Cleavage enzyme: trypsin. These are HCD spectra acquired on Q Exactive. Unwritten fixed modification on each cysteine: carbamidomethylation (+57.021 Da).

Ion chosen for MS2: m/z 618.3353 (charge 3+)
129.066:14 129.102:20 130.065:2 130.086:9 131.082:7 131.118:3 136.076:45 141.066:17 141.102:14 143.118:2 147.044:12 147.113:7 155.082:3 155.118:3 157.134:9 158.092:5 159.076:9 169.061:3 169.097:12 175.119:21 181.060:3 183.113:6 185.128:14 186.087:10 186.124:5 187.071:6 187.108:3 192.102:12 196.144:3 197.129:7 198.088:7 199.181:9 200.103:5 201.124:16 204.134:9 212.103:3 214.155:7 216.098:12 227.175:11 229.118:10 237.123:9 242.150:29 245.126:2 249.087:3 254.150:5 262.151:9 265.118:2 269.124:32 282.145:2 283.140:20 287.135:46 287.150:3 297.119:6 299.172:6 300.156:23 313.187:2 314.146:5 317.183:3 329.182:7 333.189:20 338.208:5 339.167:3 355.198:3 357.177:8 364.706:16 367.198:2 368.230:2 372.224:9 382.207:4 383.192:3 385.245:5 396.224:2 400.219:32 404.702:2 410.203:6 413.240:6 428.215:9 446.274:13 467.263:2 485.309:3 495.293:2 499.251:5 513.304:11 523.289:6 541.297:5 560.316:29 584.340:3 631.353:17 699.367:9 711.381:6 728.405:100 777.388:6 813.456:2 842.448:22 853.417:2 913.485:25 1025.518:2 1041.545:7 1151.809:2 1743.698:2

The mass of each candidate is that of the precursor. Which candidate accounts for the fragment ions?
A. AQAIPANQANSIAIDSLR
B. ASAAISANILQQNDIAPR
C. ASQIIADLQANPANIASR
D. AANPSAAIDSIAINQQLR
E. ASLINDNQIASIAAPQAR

Option C: ASQIIADLQANPANIASR.

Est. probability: 0.99
Annotated peaks: 131.082: a2, 141.066: b2-H2O, 141.102: int PA-CO, 157.134: int IA-CO, 158.092: y1-NH3, 159.076: b2, 169.097: int PA, 175.119: y1, 185.128: int IA, 186.087: int AN, 187.071: int AD, 198.088: int SQ-H2O, 199.181: int II-CO, 200.103: int QA, 201.124: int DL-CO, 212.103: int NP, 214.155: int QI-CO, 216.098: int SQ, 227.175: int II, 229.118: int DL, 242.150: int QI, 245.126: y2-NH3, 262.151: y2, 269.124: b3-H2O, 283.140: int ANP, 287.135: b3, 299.172: int ANI, 300.156: int IAD, 313.187: int LQA, 314.146: int QAN, 329.182: int SQI, 333.189: y3, 357.177: int DLQ, 364.706: y7 2+, 372.224: a4, 382.207: b4-H2O, 383.192: b4-NH3, 396.224: int PANI, 400.219: b4, 413.240: int IIAD, 428.215: int ADLQ, 446.274: y4, 467.263: int PANIA, 485.309: a5, 495.293: b5-H2O, 513.304: b5, 560.316: y5, 584.340: b6, 631.353: y6, 699.367: b7, 711.381: y7-NH3, 728.405: y7, 842.448: y8, 913.485: y9, 1041.545: y10